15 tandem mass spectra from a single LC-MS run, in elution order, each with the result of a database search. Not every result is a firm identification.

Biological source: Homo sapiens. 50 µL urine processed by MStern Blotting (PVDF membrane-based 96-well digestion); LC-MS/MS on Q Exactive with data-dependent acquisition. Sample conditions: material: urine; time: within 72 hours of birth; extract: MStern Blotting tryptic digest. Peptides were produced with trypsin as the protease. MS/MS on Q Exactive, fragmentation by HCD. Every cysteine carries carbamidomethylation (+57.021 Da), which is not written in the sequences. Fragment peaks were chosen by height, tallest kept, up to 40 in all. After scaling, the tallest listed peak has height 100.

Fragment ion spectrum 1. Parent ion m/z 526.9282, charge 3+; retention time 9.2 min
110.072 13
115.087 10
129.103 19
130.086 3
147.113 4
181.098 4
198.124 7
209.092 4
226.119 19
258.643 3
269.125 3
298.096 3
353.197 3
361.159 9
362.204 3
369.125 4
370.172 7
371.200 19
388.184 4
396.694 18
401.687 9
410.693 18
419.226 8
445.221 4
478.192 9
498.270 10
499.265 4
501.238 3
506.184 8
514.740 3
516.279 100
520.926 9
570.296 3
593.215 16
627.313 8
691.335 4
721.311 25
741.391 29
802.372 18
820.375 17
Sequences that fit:
1. EPCHSKVPQPGNTK (0.90)
From protein: Small proline-rich protein 3 (SPRR3, Q9UBC9)
Taxon: Homo sapiens
Fragment matches:
110.072	imm(H)
129.103	y1-18
130.086	y1-17
147.113	y1
198.124	PQ-28 internal
209.092	b2-18
226.119	PQ internal
258.643	y5(2+)
269.125	PGN internal
298.096	CH internal
353.197	HSK internal
361.159	b6-18(2+)
362.204	y3
369.125	b3-18
370.172	PGNT internal
371.200	y7(2+)
410.693	b7-18(2+)
419.226	y4
498.270	y5-18
506.184	b4-18
516.279	y5
520.926	prec-18(3+)
593.215	b5-18
627.313	y6-17
721.311	b6-18
741.391	y7
820.375	b7-18

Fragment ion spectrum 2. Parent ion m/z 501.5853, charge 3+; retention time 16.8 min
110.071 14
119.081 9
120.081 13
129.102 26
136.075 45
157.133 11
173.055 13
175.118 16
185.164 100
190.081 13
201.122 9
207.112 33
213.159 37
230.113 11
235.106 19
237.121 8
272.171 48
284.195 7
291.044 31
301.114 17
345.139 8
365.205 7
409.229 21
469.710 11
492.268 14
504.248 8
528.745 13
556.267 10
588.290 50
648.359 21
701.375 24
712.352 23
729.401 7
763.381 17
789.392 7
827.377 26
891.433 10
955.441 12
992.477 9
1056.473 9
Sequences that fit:
1. LVAYTQDGVM[Oxidation]HPR (0.99)
From protein: Hemicentin-1 (HMCN1, Q96RW7)
Taxon: Homo sapiens
Fragment matches:
110.071	imm(H)
136.075	imm(Y)
173.055	DG internal
175.118	y1
185.164	a2
207.112	AY-28 internal
213.159	b2
230.113	TQ internal
235.106	AY internal
272.171	y2
284.195	b3
301.114	QDG internal
345.139	TQD internal
409.229	y3
469.710	y8-17(2+)
492.268	y4-64
528.745	y9(2+)
556.267	y4
648.359	y6-64
712.352	y6
763.381	y7-64
827.377	y7
891.433	y8-64
955.441	y8

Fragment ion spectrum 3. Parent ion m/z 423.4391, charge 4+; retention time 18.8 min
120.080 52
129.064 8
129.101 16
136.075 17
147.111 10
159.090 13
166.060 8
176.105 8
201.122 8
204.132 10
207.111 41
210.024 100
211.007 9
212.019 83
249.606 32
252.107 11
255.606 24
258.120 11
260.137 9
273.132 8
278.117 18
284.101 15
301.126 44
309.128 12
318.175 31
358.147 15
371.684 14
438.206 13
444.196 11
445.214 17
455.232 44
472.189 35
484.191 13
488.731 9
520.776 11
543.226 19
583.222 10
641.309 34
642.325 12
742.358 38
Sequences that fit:
1. YHGNAGDSFTWHNGK (0.99)
From protein: Angiopoietin-related protein 2 (ANGPTL2, Q9UKU9)
Taxon: Homo sapiens
Fragment matches:
120.080	imm(F)
129.064	AG internal
129.101	y1-18
136.075	imm(Y)
147.111	y1
159.090	imm(W)
204.132	y2
252.107	HN internal
273.132	a2
301.126	b2
309.128	HGN internal
318.175	y3
358.147	b3
371.684	y6(2+)
438.206	y4-17
444.196	a4
445.214	y7(2+)
455.232	y4
472.189	b4
488.731	y8(2+)
543.226	b5
583.222	b6-17
641.309	y5
742.358	y6

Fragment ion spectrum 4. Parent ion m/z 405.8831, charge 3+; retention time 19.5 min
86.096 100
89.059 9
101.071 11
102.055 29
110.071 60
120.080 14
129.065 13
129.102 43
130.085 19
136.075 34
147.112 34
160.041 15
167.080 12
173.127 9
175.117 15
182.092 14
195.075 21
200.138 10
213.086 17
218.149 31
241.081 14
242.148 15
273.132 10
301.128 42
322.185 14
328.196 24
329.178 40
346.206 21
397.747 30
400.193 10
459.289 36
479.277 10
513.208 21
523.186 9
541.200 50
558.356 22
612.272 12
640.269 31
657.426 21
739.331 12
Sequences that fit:
1. EEYHVVIQAK (0.99)
From protein: Cadherin-11 (CDH11, P55287)
Taxon: Homo sapiens
Fragment matches:
86.096	imm(L/I)
101.071	imm(Q)
102.055	a1
110.071	imm(H)
129.102	y1-18
130.085	y1-17
136.075	imm(Y)
147.112	y1
200.138	y2-18
218.149	y2
241.081	b2-18
242.148	IQ internal
273.132	YH-28 internal
301.128	YH internal
328.196	y3-18
329.178	y3-17
346.206	y3
397.747	y7(2+)
400.193	YHV internal
459.289	y4
479.277	y8(2+)
541.200	b4-18
558.356	y5
640.269	b5-18
657.426	y6
739.331	b6-18

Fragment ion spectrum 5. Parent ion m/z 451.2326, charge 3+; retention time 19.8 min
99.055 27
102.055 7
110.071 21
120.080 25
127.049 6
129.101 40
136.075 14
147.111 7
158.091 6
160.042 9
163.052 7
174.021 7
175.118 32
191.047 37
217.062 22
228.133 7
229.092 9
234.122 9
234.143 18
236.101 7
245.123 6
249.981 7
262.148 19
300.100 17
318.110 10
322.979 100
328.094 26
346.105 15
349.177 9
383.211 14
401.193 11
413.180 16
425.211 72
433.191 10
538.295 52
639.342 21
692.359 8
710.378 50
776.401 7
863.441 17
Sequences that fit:
1. INNFSADIKDSK (0.90)
From protein: Plastin-3 (PLS3, P13797)
Taxon: Homo sapiens
Fragment matches:
120.080	imm(F)
129.101	y1-18
147.111	y1
228.133	b2
234.143	y2
776.401	y7
863.441	y8

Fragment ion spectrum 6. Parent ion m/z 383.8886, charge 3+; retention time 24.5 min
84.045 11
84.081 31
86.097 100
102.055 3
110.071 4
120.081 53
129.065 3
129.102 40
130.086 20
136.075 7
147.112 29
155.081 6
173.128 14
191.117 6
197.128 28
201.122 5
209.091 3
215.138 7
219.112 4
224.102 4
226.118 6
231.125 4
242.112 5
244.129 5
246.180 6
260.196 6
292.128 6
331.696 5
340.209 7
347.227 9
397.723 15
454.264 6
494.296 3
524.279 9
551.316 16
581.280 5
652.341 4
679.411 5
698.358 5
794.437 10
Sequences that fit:
1. ELIDKYQLK (0.99)
From protein: Desmocollin-2 (DSC2, Q02487)
Taxon: Homo sapiens
Fragment matches:
84.045	imm(E-18)
84.081	imm(K-17)
86.097	imm(L/I)
102.055	a1
129.102	y1-18
130.086	y1-17
136.075	imm(Y)
147.112	y1
215.138	a2
244.129	DK internal
260.196	y2
292.128	YQ internal
331.696	y5-17(2+)
340.209	y5(2+)
397.723	y6(2+)
454.264	y7(2+)
551.316	y4
679.411	y5
794.437	y6

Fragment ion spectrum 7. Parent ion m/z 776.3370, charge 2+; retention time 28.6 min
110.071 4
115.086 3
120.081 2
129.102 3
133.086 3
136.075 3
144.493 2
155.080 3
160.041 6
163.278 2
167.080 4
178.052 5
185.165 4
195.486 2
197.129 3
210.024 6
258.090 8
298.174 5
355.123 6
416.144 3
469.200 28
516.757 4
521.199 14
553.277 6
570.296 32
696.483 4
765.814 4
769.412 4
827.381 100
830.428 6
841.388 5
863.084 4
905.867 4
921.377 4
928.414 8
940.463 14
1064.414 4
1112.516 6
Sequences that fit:
1. [Gln->pyro-Glu]-QGEGPCLPCPPNSR (0.90)
From protein: Ephrin type-B receptor 3 (EPHB3, P54753)
Taxon: Homo sapiens
Fragment matches:
155.080	GP internal
258.090	PC internal
355.123	b4
553.277	y5-17
570.296	y5
827.381	y7
940.463	y8

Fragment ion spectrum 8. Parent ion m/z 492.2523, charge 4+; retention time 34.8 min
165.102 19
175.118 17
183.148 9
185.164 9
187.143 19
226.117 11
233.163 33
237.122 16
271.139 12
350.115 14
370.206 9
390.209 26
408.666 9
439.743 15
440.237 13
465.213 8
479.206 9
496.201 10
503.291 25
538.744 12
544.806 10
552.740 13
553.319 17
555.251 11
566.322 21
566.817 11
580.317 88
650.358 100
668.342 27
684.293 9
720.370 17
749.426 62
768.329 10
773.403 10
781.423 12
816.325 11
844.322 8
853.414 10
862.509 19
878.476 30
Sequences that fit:
1. LFCEDKSSHLVFINTR (0.99)
From protein: Collectin-12 (COLEC12, Q5KU26)
Taxon: Homo sapiens
Fragment matches:
175.118	y1
233.163	a2
390.209	y3
503.291	y4
552.740	b9(2+)
650.358	y5
749.426	y6
773.403	y13(2+)
853.414	y14(2+)
862.509	y7

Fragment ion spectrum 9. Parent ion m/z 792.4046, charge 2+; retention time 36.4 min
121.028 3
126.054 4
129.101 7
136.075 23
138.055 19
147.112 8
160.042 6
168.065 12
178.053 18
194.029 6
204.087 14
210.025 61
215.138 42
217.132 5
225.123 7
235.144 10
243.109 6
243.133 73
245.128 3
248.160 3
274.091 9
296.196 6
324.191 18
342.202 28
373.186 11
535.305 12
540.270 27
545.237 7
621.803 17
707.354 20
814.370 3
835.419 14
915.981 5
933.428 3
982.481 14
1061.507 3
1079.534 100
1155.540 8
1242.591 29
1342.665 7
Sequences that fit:
1. EIVYPFQGDSTVTK (0.99)
From protein: Ly6/PLAUR domain-containing protein 2 (LYPD2, Q6UXB3)
Taxon: Homo sapiens
Fragment matches:
129.101	y1-18
136.075	imm(Y)
147.112	y1
215.138	a2
217.132	PF-28 internal
225.123	b2-18
243.133	b2
245.128	PF internal
248.160	y2
324.191	b3-18
342.202	b3
373.186	PFQ internal
535.305	y5
540.270	y10(2+)
545.237	PFQGD internal
621.803	y11(2+)
707.354	y7
835.419	y8
982.481	y9
1079.534	y10
1242.591	y11

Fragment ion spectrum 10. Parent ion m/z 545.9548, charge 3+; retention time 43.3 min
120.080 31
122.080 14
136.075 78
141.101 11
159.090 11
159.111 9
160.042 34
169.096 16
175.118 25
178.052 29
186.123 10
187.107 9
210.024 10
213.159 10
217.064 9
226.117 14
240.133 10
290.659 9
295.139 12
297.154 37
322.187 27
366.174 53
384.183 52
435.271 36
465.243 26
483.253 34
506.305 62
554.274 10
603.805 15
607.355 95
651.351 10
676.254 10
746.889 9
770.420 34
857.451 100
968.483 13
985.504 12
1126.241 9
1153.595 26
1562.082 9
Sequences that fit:
1. VSGPAAPAQSYTALFR (0.99)
From protein: Roundabout homolog 4 (ROBO4, Q8WZ75)
Taxon: Homo sapiens
Fragment matches:
120.080	imm(F)
136.075	imm(Y)
159.111	a2
169.096	b2-18
175.118	y1
187.107	b2
226.117	b3-18
240.133	PAA internal
297.154	PAQ internal
322.187	y2
435.271	y3
465.243	b6-18
483.253	b6
506.305	y4
607.355	y5
651.351	b8
770.420	y6
857.451	y7
968.483	y8-17
985.504	y8
1153.595	y10

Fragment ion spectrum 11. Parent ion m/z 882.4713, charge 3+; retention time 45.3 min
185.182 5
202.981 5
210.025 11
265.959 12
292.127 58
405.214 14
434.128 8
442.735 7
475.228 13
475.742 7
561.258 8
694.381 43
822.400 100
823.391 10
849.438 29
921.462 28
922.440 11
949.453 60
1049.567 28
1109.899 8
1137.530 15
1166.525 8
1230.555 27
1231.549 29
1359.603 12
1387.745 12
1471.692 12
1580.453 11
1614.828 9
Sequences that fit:
1. VPDQGFIKFPEPGAIKVPEQGYTK (0.60)
Fragment matches:
694.381	y13(2+)
822.400	y7
921.462	y8
1049.567	y9
1387.745	y13

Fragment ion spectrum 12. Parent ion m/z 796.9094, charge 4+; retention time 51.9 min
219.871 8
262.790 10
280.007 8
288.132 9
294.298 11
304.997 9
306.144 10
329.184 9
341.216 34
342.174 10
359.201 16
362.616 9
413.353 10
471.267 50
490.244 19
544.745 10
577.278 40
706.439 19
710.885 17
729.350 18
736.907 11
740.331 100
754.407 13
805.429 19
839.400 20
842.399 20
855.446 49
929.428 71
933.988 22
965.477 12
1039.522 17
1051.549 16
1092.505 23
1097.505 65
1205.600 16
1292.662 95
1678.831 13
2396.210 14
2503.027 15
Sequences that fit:
1. EKEDQVLSYINGVTTSKPGVSLVYSMPSR (0.90)
From protein: Endothelial cell-selective adhesion molecule (ESAM, Q96AP7)
Taxon: Homo sapiens
Fragment matches:
341.216	QVL internal
342.174	y3-17
359.201	y3
490.244	y4
577.278	y5
710.885	y13(2+)
729.350	b6
740.331	y6
754.407	y14(2+)
839.400	y7
855.446	y16(2+)
1039.522	y9
1092.505	b9
1205.600	b10
1292.662	y12

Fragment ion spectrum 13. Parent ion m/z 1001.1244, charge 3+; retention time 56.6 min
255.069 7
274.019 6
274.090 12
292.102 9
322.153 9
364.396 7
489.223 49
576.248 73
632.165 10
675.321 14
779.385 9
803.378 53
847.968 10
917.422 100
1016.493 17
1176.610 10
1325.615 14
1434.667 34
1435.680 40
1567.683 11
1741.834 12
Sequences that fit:
1. SLKFDGMWIDMNEPSSFVNGAVSPGCR (0.90)
From protein: Maltase-glucoamylase (MGAM, O43451)
Taxon: Homo sapiens
Fragment matches:
489.223	y4
576.248	y5
675.321	y6
803.378	y8
917.422	y9
1016.493	y10
1325.615	b25-17(2+)
1434.667	y14
1435.680	y14 13C
1567.683	b13

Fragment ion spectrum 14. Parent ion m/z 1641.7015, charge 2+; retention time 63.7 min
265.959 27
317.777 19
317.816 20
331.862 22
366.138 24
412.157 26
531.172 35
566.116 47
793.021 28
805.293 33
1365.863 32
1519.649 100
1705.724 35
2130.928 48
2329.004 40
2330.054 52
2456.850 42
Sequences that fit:
1. QWNYACMPTPQSLGEPTECWWEEINR (0.60)
Fragment matches:
412.157	b3-17
805.293	b6-18
1519.649	y11
1705.724	y13
2130.928	y17

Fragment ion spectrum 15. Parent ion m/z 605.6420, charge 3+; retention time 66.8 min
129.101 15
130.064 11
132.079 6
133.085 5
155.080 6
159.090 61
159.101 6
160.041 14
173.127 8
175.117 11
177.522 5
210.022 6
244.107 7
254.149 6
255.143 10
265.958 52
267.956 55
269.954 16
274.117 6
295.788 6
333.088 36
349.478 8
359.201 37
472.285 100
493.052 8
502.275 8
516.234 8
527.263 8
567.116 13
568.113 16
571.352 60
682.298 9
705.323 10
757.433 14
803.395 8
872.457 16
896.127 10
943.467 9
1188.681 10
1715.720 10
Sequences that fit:
1. ASLEDLGWADWVLSPR (0.90)
From protein: Growth/differentiation factor 15 (GDF15, Q99988)
Taxon: Homo sapiens
Fragment matches:
159.090	imm(W)
175.117	y1
244.107	GW internal
254.149	b3-18
255.143	y2-17
359.201	y3
472.285	y4
516.234	b5
571.352	y5
757.433	y6
872.457	y7